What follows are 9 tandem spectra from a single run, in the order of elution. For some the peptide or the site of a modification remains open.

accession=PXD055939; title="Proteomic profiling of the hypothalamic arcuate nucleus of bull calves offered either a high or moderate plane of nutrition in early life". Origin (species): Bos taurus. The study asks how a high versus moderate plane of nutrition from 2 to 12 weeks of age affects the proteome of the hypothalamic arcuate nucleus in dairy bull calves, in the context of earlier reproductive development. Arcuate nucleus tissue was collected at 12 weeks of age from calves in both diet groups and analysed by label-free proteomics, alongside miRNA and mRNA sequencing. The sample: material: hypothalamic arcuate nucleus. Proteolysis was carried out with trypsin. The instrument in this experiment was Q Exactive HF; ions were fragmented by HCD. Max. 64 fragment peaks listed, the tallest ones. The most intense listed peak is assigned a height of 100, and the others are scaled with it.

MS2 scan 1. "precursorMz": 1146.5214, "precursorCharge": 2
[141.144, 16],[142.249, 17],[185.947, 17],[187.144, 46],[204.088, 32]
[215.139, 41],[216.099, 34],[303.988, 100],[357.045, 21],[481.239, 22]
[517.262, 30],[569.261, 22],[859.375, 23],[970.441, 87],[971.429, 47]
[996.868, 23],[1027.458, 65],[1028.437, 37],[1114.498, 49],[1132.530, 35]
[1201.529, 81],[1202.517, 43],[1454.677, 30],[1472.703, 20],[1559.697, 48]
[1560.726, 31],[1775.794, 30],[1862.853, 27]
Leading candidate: TLSQSSESGTLSSGPP(ox)GHTMEVS
Probability: 0.60
Not ruled out: TLSQSSESGTLSSGPPGHTM(ox)EVS (0.25); other (0.15)
Positional isomers that this scan does not fully resolve.
Fragment matches (best match):
  187.14 a2
  215.14 b2
  216.10 SQ internal
  517.26 b5
  859.38 b9-H2O
  970.44 y9
  971.43 b20-NH3²⁺
  1027.46 y10
  1114.50 y11
  1201.53 y12
  1454.68 y15-H2O
  1472.70 y15
  1559.70 y16
  1775.79 y18
  1862.85 y19

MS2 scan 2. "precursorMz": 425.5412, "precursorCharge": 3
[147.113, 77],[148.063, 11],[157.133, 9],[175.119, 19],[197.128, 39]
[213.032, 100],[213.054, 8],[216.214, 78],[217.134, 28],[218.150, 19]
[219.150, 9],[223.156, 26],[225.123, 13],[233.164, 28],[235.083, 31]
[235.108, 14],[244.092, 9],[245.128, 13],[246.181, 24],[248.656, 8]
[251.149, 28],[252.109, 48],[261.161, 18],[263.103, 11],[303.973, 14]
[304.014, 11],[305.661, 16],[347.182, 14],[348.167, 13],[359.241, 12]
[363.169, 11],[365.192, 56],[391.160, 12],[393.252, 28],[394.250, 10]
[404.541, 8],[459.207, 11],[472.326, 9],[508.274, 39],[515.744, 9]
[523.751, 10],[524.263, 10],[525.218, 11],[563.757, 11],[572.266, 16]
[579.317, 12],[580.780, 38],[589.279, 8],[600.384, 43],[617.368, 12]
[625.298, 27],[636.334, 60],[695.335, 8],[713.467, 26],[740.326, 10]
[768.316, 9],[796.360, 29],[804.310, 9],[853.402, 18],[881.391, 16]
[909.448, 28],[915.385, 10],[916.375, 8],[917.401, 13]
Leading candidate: PFILEEHM(ox)DK
Probability: 0.55
Not ruled out: other (0.45)
Fragment matches:
  147.11 y1
  217.13 a2
  245.13 b2
  391.16 y3-H2O
  459.21 y7²⁺
  515.74 y8²⁺
  589.28 y9²⁺
  804.31 y6
  853.40 y7-CH4SO
  917.40 y7

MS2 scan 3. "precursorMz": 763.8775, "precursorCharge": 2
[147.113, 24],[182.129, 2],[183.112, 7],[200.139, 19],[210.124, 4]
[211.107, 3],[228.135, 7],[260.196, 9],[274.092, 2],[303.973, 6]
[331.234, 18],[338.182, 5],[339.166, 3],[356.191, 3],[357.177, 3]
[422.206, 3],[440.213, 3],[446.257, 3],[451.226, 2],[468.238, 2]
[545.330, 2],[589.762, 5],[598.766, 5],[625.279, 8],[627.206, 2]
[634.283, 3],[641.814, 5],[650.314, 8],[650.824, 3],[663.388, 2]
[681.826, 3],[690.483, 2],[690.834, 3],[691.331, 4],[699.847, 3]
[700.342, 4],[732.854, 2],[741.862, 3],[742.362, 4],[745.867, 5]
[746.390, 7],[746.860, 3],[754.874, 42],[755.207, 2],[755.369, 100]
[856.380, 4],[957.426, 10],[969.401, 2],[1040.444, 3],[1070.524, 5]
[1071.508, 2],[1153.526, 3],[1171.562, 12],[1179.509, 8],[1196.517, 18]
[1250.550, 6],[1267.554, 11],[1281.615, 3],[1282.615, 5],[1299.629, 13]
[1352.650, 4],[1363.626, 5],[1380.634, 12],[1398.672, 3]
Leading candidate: QVQTLTC(cam)EVDALK + a sodium ion in place of a proton (+21.982 Da) (site open)
Probability: 0.90
Fragment matches:
  147.11 y1
  200.14 a2
  210.12 b2-H2O
  211.11 b2-NH3
  228.14 b2
  260.20 y2
  331.23 y3
  338.18 b3-H2O
  339.17 b3-NH3
  356.19 b3
  440.21 b4-NH3
  446.26 y4
  545.33 y5
  650.31 y11²⁺
  690.83 y12-H2O²⁺
  691.33 y12-NH3²⁺
  699.85 y12²⁺
  700.34 y12²⁺+i
  754.87 precursor-H2O²⁺
  755.37 precursor-NH3²⁺
  856.38 y7
  957.43 y8
  1070.52 y9
  1171.56 y10
  1179.51 b10-NH3
  1196.52 b10
  1250.55 b11-NH3
  1267.55 b11
  1281.62 y11-H2O
  1282.62 y11-NH3
  1299.63 y11
  1352.65 a12
  1363.63 b12-NH3
  1380.63 b12
  1398.67 y12

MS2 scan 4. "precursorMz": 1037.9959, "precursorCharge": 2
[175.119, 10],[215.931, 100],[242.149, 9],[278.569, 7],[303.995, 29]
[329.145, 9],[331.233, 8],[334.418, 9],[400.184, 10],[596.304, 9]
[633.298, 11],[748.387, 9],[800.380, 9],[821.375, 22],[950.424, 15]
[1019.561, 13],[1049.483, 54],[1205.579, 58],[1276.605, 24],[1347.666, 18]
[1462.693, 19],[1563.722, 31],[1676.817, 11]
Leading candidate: AEGAALTNAAGVVESTSQAGDR
Probability: 0.90
Fragment matches:
  175.12 y1
  329.15 b4
  400.18 b5
  596.30 b7-H2O
  633.30 y6
  821.38 y8
  950.42 y9
  1049.48 y10
  1205.58 y12
  1276.61 y13
  1347.67 y14

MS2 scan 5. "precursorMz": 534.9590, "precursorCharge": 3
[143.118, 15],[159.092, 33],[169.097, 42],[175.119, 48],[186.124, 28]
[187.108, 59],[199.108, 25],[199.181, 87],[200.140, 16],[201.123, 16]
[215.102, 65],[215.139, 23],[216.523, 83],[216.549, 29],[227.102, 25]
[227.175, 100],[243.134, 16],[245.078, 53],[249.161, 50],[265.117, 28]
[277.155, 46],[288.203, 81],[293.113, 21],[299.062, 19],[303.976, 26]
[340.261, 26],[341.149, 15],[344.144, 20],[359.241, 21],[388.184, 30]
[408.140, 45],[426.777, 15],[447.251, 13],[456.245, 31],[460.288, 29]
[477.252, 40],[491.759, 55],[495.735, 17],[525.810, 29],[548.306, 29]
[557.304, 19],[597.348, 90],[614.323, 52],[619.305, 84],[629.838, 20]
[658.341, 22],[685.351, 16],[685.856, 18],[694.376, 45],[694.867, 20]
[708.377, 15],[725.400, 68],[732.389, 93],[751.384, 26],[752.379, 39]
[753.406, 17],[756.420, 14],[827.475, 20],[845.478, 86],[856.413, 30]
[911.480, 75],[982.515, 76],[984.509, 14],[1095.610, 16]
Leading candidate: PENLSLVVHGPGDLR
Probability: 0.90
Fragment matches:
  175.12 y1
  199.11 a2
  227.10 b2
  288.20 y2
  341.15 b3
  557.30 y5
  614.32 y6
  658.34 b13²⁺
  751.38 y7
  753.41 b7

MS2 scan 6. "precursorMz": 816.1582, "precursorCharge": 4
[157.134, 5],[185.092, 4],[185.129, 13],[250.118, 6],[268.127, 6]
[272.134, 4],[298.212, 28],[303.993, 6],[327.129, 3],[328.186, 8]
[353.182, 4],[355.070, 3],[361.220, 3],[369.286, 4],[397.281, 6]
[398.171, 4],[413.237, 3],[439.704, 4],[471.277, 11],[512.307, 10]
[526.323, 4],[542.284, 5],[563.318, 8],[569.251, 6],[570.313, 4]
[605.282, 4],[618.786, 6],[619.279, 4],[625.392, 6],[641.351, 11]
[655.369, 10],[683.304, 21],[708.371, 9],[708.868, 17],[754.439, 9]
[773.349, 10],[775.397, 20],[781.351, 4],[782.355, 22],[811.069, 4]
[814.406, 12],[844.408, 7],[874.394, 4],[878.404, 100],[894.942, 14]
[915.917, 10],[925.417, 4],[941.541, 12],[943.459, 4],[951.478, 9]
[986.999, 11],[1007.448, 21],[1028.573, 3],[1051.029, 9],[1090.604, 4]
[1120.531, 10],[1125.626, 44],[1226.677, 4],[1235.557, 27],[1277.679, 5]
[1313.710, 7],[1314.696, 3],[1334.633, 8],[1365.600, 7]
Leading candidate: RDPSSHDIN(deam)GGVEPTPSTVSTPSPSADLLGLR with an M+1 precursor
Probability: 0.90
Fragment matches:
  272.13 b2
  397.28 LLGL internal
  398.17 b7²⁺
  413.24 ADLL internal
  471.28 y9²⁺
  563.32 y11²⁺
  569.25 b11²⁺
  618.79 b12²⁺
  683.30 b13²⁺
  773.35 b15-H2O²⁺
  782.36 b15²⁺
  874.39 b17²⁺
  915.92 b18-H2O²⁺
  941.54 y9
  1028.57 y10
  1125.63 y11
  1226.68 y12
  1313.71 y13
  1365.60 b13

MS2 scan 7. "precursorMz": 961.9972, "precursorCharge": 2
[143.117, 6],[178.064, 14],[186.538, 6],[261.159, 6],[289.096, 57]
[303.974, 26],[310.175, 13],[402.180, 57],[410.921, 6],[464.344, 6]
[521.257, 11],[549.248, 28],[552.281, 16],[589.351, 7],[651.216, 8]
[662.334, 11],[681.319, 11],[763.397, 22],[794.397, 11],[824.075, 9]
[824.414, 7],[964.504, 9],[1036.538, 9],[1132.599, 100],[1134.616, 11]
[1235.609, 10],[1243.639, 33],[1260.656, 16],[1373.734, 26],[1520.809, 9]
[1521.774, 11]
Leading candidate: C(cam)QLFIQPAGILENQYK with an M+1 precursor
Probability: 0.99
Fragment matches:
  261.16 LF internal
  289.10 b2
  310.18 y2
  402.18 b3
  521.26 a4
  549.25 b4
  552.28 y4
  662.33 b5
  681.32 y5
  794.40 y6
  964.50 y8
  1132.60 y10
  1243.64 y11-NH3
  1260.66 y11
  1373.73 y12
  1520.81 y13

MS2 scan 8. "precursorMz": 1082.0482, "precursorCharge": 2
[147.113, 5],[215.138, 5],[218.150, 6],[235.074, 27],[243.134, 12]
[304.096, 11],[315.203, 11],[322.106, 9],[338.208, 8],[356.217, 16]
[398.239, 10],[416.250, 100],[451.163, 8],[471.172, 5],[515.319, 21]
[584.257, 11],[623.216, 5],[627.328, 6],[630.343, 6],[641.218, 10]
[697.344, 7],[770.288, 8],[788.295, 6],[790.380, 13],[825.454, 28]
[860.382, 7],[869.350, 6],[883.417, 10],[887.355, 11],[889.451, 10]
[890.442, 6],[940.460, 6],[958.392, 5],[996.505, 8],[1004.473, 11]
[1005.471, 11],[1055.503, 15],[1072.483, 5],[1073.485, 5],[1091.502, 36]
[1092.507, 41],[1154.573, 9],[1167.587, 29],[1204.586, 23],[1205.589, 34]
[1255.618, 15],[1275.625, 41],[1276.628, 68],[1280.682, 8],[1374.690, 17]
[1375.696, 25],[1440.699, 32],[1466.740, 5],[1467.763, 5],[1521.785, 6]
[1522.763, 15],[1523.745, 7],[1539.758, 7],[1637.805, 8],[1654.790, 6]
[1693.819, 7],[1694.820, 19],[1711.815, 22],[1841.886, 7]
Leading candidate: IPEDEIWLPEPESVDVPAK
Probability: 0.80
Not ruled out: other (0.20)
Fragment matches:
  147.11 y1
  218.15 y2
  315.20 y3
  584.26 b5
  697.34 b6
  883.42 b7
  996.51 b8
  1167.59 y11
  1204.59 b10-H2O
  1205.59 b10-H2O+i
  1280.68 y12
  1466.74 y13

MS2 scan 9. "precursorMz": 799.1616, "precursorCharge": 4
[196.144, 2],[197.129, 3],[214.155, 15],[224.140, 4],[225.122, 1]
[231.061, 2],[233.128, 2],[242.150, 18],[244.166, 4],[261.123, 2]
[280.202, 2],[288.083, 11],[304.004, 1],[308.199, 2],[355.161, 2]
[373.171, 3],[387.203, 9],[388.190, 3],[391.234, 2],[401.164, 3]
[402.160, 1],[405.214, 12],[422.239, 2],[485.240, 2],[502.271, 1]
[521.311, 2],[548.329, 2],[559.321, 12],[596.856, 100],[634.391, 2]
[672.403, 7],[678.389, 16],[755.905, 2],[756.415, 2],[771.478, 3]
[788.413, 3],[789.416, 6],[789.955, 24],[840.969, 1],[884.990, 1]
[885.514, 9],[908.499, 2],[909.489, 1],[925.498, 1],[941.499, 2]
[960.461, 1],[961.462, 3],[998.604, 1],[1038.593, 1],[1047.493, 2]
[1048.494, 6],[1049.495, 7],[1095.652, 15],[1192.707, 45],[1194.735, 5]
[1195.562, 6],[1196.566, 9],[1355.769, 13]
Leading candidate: none found